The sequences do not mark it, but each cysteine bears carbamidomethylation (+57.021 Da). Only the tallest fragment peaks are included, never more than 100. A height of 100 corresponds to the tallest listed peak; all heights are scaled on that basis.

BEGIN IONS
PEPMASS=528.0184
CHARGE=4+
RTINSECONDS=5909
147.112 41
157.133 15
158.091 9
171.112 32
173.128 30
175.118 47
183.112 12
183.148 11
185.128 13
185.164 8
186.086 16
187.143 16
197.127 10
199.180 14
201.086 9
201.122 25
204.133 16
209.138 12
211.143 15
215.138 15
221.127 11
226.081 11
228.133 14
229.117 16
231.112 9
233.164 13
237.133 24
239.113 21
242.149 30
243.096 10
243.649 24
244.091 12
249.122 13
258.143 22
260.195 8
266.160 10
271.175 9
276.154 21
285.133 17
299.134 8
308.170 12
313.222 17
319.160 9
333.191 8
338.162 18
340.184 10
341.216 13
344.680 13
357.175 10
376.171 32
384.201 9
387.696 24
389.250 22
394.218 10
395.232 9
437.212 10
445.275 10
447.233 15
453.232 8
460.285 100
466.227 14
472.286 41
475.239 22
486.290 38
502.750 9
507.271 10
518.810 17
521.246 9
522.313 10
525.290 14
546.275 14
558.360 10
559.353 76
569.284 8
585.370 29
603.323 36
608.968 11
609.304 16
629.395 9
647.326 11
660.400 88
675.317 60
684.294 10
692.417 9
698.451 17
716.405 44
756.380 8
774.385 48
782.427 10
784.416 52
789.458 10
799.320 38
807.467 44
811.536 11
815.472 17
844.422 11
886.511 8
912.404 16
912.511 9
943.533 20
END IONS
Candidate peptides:
#1 GGAVHFFTQDHKPSNPLEK	90%
Elemental formula: C95H141N27O28
Calculated mass: 2108.0439 Da
Precursor error: +0.3 ppm
Share of listed intensity explained: 15%
From protein: Protein phosphatase 1A (PPM1A, A0A671WF98)
Residues: 155-173
Order not shown by the fragments: G1-A3, F7-D10, P13-N15, P16-L17
Fragment ions: 147.11 is y(1); 158.09 is a(3); 186.09 is b(3); 243.65 is y(4)^2; 258.14 is y(2)-H2O; 276.15 is y(2); 384.20 is y(7)-NH3^2; 486.29 is y(4); 525.29 is y(9)^2; 569.28 is b(6); 608.97 is y(15)^3; 609.30 is y(15)^3 13C; 784.42 is y(7); 844.42 is y(14)^2; 912.51 is y(8)

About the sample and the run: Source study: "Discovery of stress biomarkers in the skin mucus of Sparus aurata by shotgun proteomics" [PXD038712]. The sample was sourced from Sparus aurata. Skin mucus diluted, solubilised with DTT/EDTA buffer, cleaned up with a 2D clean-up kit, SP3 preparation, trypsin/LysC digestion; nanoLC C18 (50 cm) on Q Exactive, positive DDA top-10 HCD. Enzyme used for proteolysis: trypsin. The instrument used was Q Exactive.